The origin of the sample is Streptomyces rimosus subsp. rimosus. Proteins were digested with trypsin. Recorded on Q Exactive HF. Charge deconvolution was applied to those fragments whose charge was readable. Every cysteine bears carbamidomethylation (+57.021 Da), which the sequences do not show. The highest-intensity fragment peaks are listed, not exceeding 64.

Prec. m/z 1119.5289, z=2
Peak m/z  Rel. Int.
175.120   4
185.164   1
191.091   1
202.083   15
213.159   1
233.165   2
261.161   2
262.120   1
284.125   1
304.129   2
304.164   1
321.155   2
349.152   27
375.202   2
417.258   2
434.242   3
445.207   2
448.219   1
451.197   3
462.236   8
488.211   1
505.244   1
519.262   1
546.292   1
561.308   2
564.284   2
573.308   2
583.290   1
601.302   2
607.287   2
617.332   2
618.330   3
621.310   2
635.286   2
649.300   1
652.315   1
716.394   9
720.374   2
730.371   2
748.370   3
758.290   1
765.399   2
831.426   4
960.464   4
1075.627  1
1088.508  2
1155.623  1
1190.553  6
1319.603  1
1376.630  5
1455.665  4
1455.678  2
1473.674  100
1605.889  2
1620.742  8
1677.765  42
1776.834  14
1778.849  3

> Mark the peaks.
{"y1 +R": 175.120, "y2 +E": 304.164, "y4 +EL": 546.292, "y5 +A": 617.332, "y6 +V": 716.394, "y7 +D": 831.426, "y8 +E": 960.464, "y10 +TE": 1190.553, "y11 +E": 1319.603, "y12 +G": 1376.630, "y13 +P": 1473.674, "y14 +F": 1620.742, "y15 +G": 1677.765, "y16 +V": 1776.834, "b2 +SN": 202.083, "b3 +F": 349.152, "b4 +I": 462.236, "b5 +V": 561.308, "b6 +G": 618.330, "b7 +F": 765.399, "y13-18": 1455.665, "b4-17": 445.207, "b6-17": 601.302, "b7-17": 748.370, "a3": 321.155, "a4": 434.242, "IV-28 internal": 185.164, "IV internal": 213.159, "FI-28 internal": 233.165, "FI internal": 261.161, "NF internal": 262.120, "PGE internal": 284.125, "NFI internal": 375.202}

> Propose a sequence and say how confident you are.
SNFIVGFPGETEEDVAELER (near certain)